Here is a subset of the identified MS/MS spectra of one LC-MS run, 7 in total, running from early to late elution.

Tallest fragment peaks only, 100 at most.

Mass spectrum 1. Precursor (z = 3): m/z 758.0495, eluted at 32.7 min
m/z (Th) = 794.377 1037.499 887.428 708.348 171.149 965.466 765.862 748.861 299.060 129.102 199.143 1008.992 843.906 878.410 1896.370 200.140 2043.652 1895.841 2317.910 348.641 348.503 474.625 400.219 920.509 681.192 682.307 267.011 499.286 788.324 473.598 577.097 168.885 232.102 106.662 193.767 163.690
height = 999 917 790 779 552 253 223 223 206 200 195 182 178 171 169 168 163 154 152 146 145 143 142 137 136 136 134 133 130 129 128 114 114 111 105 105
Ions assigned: {"708.35": "y15^2", "765.86": "y16^2 +N(deam)", "794.38": "y17^2 +G", "843.91": "y18^2 +V", "887.43": "y19^2 +S", "965.47": "y21^2 +GV", "1008.99": "y22^2 +S", "1037.50": "y23^2 +G", "199.14": "b2 +VV", "400.22": "b5 +GSG", "499.29": "b6 +V", "878.41": "y19-H2O^2", "171.15": "a2"}
Interpretation: VVGSGVSVGN(deam)GGGSAGTKEPADGRR
Chance of being right: 90%

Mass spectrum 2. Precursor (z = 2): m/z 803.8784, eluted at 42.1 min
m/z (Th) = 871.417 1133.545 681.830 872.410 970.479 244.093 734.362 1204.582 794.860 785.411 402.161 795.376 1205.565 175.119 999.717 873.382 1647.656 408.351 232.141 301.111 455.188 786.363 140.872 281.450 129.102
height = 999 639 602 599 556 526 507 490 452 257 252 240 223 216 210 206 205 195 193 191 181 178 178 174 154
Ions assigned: {"175.12": "y1 +R", "232.14": "y2 +G", "734.36": "y7", "871.42": "y8 +H", "970.48": "y9 +V", "1133.55": "y10 +Y", "1204.58": "y11 +A", "681.83": "y13^2 +GT", "244.09": "b2 +NE", "301.11": "b3 +G", "402.16": "b4 +T", "455.19": "b5-H2O", "794.86": "precursor-NH3^2"}
Interpretation: NEGTAYVHC(cam)TAGLGR via the M+1 peak
Chance of being right: 99%

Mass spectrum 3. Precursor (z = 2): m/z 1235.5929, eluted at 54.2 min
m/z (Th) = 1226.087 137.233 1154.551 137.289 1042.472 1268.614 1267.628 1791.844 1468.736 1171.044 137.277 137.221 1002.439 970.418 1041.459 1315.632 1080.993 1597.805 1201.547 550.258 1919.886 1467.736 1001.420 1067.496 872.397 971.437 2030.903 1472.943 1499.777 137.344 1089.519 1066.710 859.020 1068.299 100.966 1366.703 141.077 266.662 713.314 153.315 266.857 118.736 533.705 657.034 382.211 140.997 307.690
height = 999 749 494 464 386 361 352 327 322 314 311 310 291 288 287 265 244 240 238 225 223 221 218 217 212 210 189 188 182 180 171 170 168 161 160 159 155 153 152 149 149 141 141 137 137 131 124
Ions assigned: {"550.26": "y6", "713.31": "y7 +Y", "970.42": "y10 +GAE", "1041.46": "y11 +A", "1154.55": "y12 +L", "1267.63": "y13 +I", "1366.70": "y14 +V", "1467.74": "y15 +T", "1919.89": "y19", "872.40": "b7", "1001.42": "b8 +E", "1201.55": "b10 +TV", "2030.90": "y20-H2O", "1226.09": "precursor-NH3^2", "1468.74": "y15 iso1"}
Interpretation: KYQEEGHETVILAGAEYGSGSSR via the M+2 peak
Chance of being right: 90%

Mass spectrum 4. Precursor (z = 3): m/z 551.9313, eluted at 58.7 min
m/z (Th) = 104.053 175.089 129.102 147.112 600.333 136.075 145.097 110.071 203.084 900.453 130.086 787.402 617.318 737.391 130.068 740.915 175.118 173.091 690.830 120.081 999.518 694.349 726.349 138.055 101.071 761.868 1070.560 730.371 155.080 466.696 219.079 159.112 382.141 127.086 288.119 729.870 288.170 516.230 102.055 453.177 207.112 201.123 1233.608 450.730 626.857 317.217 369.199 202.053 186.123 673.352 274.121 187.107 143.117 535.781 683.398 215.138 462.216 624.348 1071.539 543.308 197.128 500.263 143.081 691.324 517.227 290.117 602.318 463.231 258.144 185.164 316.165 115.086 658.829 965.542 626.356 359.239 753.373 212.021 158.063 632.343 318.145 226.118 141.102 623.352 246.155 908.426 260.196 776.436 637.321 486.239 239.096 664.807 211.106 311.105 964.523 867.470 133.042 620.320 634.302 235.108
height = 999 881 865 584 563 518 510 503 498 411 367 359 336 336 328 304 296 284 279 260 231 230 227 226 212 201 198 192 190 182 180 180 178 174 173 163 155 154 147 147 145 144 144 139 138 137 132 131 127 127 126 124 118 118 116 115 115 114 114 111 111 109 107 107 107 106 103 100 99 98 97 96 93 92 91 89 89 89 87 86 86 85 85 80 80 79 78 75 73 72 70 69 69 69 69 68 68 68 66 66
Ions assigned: {"147.11": "y1 +K", "260.20": "y2 +L", "317.22": "y3 +G", "159.11": "y3^2", "543.31": "y5 +PE", "600.33": "y6 +G", "737.39": "y7 +H", "369.20": "y7^2", "900.45": "y8 +Y", "450.73": "y8^2", "999.52": "y9 +V", "500.26": "y9^2", "1070.56": "y10 +A", "535.78": "y10^2", "617.32": "y11^2 +Y", "690.83": "y12^2 +M(ox)", "726.35": "y13^2 +A", "761.87": "y14^2 +A", "203.08": "b2 +MA", "274.12": "b3 +A", "129.10": "y1-H2O", "130.09": "y1-NH3", "658.83": "y12-CH4SO^2", "694.35": "y13-CH4SO^2", "729.87": "y14-CH4SO^2", "175.09": "a2", "115.09": "int(AA-CO)", "127.09": "int(GP-CO)", "143.08": "int(AA)", "155.08": "int(GP)", "207.11": "int(YA-CO)", "219.08": "int(AM(ox))", "235.11": "int(YA)", "290.12": "int(AAM(ox))", "311.11": "int(M(ox)Y)", "382.14": "int(AM(ox)Y)", "453.18": "int(AAM(ox)Y)", "102.06": "imm. E", "104.05": "imm. M", "110.07": "imm. H", "136.08": "imm. Y", "730.37": "y14-CH4SO^2 iso1"}
Interpretation: MAAM(ox)YAVYHGPEGLK
Chance of being right: 99%

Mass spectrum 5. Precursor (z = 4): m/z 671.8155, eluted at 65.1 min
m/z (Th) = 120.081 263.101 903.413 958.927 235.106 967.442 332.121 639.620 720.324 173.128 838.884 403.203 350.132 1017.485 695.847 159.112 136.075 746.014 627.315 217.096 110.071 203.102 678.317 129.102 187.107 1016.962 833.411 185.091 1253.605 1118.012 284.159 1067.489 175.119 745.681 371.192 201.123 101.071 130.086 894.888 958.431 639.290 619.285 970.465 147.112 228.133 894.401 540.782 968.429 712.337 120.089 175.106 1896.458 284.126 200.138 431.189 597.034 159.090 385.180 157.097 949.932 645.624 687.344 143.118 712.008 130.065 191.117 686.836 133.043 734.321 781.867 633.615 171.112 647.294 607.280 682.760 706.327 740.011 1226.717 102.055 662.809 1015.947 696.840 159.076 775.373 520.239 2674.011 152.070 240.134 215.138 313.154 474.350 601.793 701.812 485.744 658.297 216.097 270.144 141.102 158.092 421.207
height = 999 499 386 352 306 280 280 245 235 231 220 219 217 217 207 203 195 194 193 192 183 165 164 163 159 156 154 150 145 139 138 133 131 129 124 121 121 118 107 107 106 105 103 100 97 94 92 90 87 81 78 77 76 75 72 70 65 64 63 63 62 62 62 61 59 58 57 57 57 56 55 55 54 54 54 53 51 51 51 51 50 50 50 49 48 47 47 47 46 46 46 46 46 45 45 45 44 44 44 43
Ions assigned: {"175.12": "y1 +R", "403.20": "y3 +PM", "619.29": "y5 +SE", "720.32": "y6 +T", "833.41": "y7 +L", "970.47": "y8 +H", "485.74": "y8^2", "1253.61": "y11 +PSV", "627.32": "y11^2", "695.85": "y12^2 +H", "781.87": "y14^2 +GD", "838.88": "y15^2 +N", "903.41": "y16^2 +E", "967.44": "y17^2 +Q", "1016.96": "y18^2 +V", "678.32": "y18^3", "1067.49": "y19^2 +T", "712.01": "y19^3", "1118.01": "y20^2 +T", "745.68": "y20^3", "263.10": "b2 +FD", "350.13": "b3 +S", "158.09": "y1-NH3", "686.84": "y12-H2O^2", "687.34": "y12-NH3^2", "894.40": "y16-H2O^2", "894.89": "y16-NH3^2", "958.43": "y17-H2O^2", "958.93": "y17-NH3^2", "332.12": "b3-H2O", "431.19": "b4-H2O", "235.11": "a2", "157.10": "int(PS-CO)", "159.11": "int(SV-CO)", "173.13": "int(VT-CO)", "175.11": "int(TT-CO)", "185.09": "int(PS)", "187.11": "int(SV)", "200.14": "int(VQ-CO)", "201.12": "int(VT)", "203.10": "int(TT)", "215.14": "int(LT)", "228.13": "int(VQ)", "284.16": "int(PSV)", "101.07": "imm. Q", "102.06": "imm. E", "110.07": "imm. H", "120.08": "imm. F", "712.34": "y19^3 iso1", "746.01": "y20^3 iso1"}
Interpretation: FDSVTTVQENGDHPSVHLTSEPMR via the M+1 peak
Chance of being right: 99%

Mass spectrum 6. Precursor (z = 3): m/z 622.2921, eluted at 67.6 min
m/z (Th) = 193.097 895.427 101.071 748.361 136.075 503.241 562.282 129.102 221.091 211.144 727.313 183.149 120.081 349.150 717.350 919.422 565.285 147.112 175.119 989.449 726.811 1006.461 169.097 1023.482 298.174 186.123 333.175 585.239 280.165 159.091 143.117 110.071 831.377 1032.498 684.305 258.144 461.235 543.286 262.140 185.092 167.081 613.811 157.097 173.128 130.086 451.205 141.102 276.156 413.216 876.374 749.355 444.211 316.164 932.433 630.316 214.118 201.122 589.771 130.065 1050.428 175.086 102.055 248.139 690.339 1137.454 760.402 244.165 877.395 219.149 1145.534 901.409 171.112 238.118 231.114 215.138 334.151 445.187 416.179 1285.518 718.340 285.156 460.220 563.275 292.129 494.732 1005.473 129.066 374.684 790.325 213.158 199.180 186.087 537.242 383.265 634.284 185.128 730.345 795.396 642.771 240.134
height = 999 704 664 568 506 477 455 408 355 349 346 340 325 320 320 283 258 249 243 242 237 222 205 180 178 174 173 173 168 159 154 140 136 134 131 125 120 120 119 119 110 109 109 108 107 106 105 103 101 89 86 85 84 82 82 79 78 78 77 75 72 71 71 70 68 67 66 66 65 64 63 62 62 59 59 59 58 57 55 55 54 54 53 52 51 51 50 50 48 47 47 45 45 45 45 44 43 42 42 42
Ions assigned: {"147.11": "y1 +K", "276.16": "y2 +E", "876.37": "y8", "1050.43": "y10 +SS", "1137.45": "y11 +S", "642.77": "y12^2 +F", "726.81": "y14^2 +PA", "211.14": "b2 +LP", "298.17": "b3 +S", "129.10": "y1-H2O", "130.09": "y1-NH3", "258.14": "y2-H2O", "684.31": "y6-H2O", "280.17": "b3-H2O", "183.15": "a2", "102.06": "imm. E", "110.07": "imm. H", "120.08": "imm. F", "727.31": "y14^2 iso1"}
Interpretation: LPSLPAFSSSSSSHSDEK via the M+2 peak
Chance of being right: 90%

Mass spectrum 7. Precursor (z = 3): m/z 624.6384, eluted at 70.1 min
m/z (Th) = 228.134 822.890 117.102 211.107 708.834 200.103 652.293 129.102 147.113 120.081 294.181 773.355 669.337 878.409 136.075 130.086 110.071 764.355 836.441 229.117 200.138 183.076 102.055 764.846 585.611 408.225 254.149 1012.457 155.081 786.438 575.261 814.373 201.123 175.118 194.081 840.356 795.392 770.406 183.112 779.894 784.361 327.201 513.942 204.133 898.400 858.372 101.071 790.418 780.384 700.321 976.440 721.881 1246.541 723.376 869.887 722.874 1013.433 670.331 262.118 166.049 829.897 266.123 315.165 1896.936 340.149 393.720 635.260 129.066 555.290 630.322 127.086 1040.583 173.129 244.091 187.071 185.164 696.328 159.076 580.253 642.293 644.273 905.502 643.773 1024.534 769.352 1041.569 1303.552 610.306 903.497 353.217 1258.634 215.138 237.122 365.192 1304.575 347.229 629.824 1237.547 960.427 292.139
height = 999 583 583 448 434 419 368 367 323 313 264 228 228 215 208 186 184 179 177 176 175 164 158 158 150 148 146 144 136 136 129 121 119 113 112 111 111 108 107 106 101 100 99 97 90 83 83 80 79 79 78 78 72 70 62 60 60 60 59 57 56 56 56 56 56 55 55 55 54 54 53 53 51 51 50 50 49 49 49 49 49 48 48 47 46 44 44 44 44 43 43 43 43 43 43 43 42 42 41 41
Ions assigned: {"147.11": "y1 +K", "294.18": "y2 +F", "408.23": "y3 +N", "555.29": "y4 +F", "669.34": "y5 +N", "784.36": "y6 +N(deam)", "898.40": "y7 +N", "1012.46": "y8 +N", "575.26": "y9^2 +H", "652.29": "y11^2 +GP", "708.83": "y12^2 +L", "773.36": "y13^2 +E", "822.89": "y14^2 +V", "228.13": "b2 +VQ", "327.20": "b3 +V", "129.10": "y1-H2O", "130.09": "y1-NH3", "643.77": "y11-NH3^2", "700.32": "y12-NH3^2", "764.36": "y13-H2O^2", "764.85": "y13-NH3^2", "814.37": "y14-NH3^2", "878.41": "y15-NH3^2", "211.11": "b2-NH3", "200.14": "a2", "127.09": "int(GP-CO)", "155.08": "int(GP)", "201.12": "int(VE-CO)", "229.12": "int(VE)", "262.12": "int(NF)", "292.14": "int(GPH)", "101.07": "imm. Q", "102.06": "imm. E", "110.07": "imm. H", "120.08": "imm. F", "644.27": "y11-NH3^2 iso1"}
Interpretation: VQVELGPHNNN(deam)NFNFK
Chance of being right: 95%

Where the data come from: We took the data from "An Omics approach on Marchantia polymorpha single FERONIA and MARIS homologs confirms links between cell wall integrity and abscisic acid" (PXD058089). Taxonomy: Marchantia polymorpha. Conditions of this sample: run type: fraction series; material: thallus with rhizoids; pooled conditions: Tak-1, Tak-2, Mpfer-1, Mpmri-1; extract: strong cation exchange fractionation; fraction: SCX fraction 8. Digested with trypsin. MS2 spectra: HCD, acquired on Q Exactive Plus.